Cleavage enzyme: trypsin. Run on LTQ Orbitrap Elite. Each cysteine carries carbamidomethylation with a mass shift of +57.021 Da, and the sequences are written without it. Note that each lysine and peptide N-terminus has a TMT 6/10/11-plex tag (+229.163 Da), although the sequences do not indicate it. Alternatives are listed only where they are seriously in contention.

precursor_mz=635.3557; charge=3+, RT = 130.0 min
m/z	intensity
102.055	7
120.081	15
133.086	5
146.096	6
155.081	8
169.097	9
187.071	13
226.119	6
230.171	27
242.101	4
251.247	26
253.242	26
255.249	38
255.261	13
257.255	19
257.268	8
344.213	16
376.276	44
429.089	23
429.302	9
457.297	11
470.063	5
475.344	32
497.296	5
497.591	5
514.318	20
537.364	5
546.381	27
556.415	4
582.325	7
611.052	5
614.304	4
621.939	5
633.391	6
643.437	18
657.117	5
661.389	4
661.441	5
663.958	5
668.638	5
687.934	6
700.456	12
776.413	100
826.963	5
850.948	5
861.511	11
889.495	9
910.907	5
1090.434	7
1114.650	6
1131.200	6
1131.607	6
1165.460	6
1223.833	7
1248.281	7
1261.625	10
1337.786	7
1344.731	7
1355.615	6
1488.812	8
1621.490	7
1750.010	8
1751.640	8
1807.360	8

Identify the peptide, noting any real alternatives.
NIGFDIEGEGPAVK (confident)

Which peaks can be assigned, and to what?
102.055 immonium E; 120.081 immonium F; 155.081 internal GP; 169.097 internal PA; 187.071 internal EG; 226.119 internal GPA; 230.171 whole tag; 344.213 b_1; 376.276 y_1; 429.302 a_2; 457.297 b_2; 475.344 y_2; 497.296 b_3-17; 514.318 b_3; 546.381 y_3; 633.391 a_4; 643.437 y_4; 661.389 b_4; 700.456 y_5; 776.413 b_5; 889.495 b_6; 1261.625 b_10

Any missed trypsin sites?
None present.

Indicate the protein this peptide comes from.
T-complex protein 1 subunit theta (A0A3Q2GCH4), residues 477 to 490 (other genes whose proteins hold it: 2).